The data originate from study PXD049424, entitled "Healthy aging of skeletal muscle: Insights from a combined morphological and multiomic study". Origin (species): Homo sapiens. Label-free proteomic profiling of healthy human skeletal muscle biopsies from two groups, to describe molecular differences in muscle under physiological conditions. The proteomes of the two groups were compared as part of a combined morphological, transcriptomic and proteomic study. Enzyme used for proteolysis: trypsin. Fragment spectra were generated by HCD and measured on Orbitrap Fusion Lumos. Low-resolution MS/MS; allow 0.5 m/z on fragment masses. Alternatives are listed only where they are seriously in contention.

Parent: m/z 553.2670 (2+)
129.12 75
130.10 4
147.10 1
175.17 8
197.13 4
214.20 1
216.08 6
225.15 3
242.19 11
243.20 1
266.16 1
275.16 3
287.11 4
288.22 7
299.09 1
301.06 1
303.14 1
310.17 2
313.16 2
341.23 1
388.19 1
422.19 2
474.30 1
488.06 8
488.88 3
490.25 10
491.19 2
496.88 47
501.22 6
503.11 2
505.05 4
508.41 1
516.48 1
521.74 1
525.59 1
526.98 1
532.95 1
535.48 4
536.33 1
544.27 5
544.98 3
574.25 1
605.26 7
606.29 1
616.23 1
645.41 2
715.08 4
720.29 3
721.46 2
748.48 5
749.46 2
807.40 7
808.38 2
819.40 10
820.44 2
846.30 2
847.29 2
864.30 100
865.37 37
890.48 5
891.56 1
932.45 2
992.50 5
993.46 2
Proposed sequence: LKGSDDWER (very high, 99%)
PTMs: none; Molecular formula: C47H72N14O17; Theoretical neutral mass: 1104.5200 Da; Precursor error: -0.5 ppm; Intensity explained: 59%; Bond coverage: 7 of 8; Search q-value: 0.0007; Protein match: Titin (TTN, Q8WZ42); Organism: Homo sapiens; Stretches of unproven order: W7-E8
Fragment assignments: 175.17 -> y(1), 225.15 -> b(2)-NH3, 242.19 -> b(2), 287.11 -> y(2)-NH3, 490.25 -> y(3), 491.19 -> y(3)+i, 496.88 -> y(8)^2, 501.22 -> b(5), 544.27 -> prec-H2O^2, 605.26 -> y(4), 606.29 -> y(4)+i, 720.29 -> y(5), 721.46 -> y(5)+i, 807.40 -> y(6), 808.38 -> y(6)+i, 846.30 -> y(7)-H2O, 847.29 -> y(7)-NH3, 864.30 -> y(7), 865.37 -> y(7)+i, 992.50 -> y(8), 993.46 -> y(8)+i